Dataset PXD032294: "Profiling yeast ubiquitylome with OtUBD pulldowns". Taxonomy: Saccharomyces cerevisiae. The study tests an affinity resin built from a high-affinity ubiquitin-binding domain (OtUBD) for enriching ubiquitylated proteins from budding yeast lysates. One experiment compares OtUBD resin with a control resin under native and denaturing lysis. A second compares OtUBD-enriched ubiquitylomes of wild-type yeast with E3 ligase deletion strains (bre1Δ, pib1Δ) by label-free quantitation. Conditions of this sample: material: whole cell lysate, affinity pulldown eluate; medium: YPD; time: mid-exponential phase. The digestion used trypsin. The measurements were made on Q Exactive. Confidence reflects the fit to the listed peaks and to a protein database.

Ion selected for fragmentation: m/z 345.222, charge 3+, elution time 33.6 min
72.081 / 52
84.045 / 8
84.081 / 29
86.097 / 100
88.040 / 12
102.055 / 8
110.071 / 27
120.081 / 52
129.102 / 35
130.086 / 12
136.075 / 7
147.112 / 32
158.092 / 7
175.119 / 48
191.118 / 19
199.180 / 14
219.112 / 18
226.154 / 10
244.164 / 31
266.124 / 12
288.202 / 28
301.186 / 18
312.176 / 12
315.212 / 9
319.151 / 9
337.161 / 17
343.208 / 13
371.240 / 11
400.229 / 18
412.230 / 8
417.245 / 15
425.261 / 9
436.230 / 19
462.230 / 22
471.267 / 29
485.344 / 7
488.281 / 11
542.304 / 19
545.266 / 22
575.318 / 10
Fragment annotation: 147.112 y1 +K | 244.164 y2 +P | 485.344 y4 +LK | 266.124 b2 +HQ | 337.161 b3 +A | 436.230 b4 +V | 129.102 y1-H2O | 130.086 y1-NH3 | 226.154 y2-H2O | 319.151 b3-H2O | 72.081 Imm-V | 84.045 Imm-Q-NH3 | 84.081 Imm-K-NH3 | 86.097 Imm-L/I | 110.071 Imm-H
Leading candidate: HQAVLLKPK (prob. 0.99)
Mods: none; Chemical formula: C48H84N14O11; Theoretical neutral mass: 1032.6444 Da; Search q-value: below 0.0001; Protein match: tRNA-splicing endonuclease subunit SEN54 (SEN54, Q02825); Location: 100-108; Precursor neutral mass: 1032.644 Da